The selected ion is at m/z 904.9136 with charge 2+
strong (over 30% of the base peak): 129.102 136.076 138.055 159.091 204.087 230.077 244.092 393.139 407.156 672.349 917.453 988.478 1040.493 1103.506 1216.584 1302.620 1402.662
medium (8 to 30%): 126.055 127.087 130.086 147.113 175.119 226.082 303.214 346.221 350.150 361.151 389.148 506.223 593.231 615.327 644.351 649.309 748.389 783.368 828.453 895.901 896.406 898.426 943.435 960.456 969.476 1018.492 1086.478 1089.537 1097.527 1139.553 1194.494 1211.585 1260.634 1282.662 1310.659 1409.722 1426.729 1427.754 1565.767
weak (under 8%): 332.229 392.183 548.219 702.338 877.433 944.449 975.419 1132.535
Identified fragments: 129.102 = y1-H2O | 130.086 = y1-NH3 | 136.076 = immonium Y | 147.113 = y1 | 159.091 = immonium W | 226.082 = b2-H2O | 244.092 = b2 | 350.150 = internal-YW | 389.148 = b3-H2O | 407.156 = b3 | 593.231 = b4 | 615.327 = y6 | 783.368 = y13++ | 828.453 = y8 | 895.901 = precursor-H2O++ | 896.406 = precursor-NH3++ | 988.478 = y9 | 1086.478 = y10-NH3 | 1103.506 = y10 | 1194.494 = b9 | 1216.584 = y11 | 1402.662 = y12
Shortlist:
1. ENYWIDC(cam)GRPGAGWK (almost certain)
PTMs: carbamidomethylation on C7
Molecular formula: C81H113N23O23S
Matched intensity: 45%
Cleavages seen: 8 of 14
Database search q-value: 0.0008
Protein's organism: Dreissena polymorpha

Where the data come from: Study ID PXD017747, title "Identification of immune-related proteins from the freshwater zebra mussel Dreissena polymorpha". Taxonomy: Dreissena polymorpha. The study looks for immune proteins of the zebra mussel Dreissena polymorpha by exposing pooled hemolymph ex vivo for 4 h to the protozoan Cryptosporidium parvum or to RNA poly I:C (a virus mimic), against unexposed controls. Hemocytes and plasma were analysed separately by label-free shotgun proteomics, with five replicates per condition and compartment. Protein cleavage by trypsin. Acquisition was done on Q Exactive HF.